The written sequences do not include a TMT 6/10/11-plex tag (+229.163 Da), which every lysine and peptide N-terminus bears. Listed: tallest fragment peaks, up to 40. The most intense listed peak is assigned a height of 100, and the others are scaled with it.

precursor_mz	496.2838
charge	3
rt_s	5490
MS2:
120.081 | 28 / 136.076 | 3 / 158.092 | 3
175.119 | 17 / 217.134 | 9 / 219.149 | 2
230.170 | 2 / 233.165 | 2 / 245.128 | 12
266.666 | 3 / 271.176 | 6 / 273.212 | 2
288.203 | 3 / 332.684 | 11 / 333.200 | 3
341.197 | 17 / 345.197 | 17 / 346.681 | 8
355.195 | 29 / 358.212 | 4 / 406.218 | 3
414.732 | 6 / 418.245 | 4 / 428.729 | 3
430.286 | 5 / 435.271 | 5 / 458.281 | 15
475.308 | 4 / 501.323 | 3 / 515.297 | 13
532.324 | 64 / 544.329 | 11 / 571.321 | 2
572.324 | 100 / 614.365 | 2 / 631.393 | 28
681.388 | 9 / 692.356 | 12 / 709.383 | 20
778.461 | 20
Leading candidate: DINHFVPFLR (confident, 99%)
PTMs: only the fixed ones
Molecular formula: C68[13C]4H108N17[15N]O16
Calculated mass: 1485.8295 Da
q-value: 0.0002
Organism: Drosophila melanogaster
Order not fixed by the main ion series: none
Peaks accounted for: y1+ at 175.119, y2+ at 288.203, y3+ at 435.271, y4+ at 532.324, y4++ at 266.666, y5+ at 631.393, y6+ at 778.461, b1+ at 345.197, b2+ at 458.281, b3+ at 572.324, b4+ at 709.383, b4++ at 355.195, b5++ at 428.729, y1-NH3+ at 158.092, y2-NH3+ at 271.176, y3-NH3+ at 418.245, y4-NH3+ at 515.297, y5-NH3+ at 614.365, b4-NH3+ at 692.356, b4-NH3++ at 346.681, a2+ at 430.286, a3+ at 544.329, a4+ at 681.388, int(PF-CO) at 217.134, int(PF) at 245.128, int(PFL) at 358.212, immonium F at 120.081, cleaved tag at 230.170

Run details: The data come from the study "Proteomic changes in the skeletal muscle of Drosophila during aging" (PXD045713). The sample under study is from Drosophila melanogaster. Recorded for this sample: run type: fraction series; strain: w1118; material: thorax (skeletal muscle), male; mixed conditions: age 1 week and 8 weeks; fraction: 9. Peptides were produced with trypsin as the protease. Instrument = Orbitrap Fusion; fragmentation = HCD.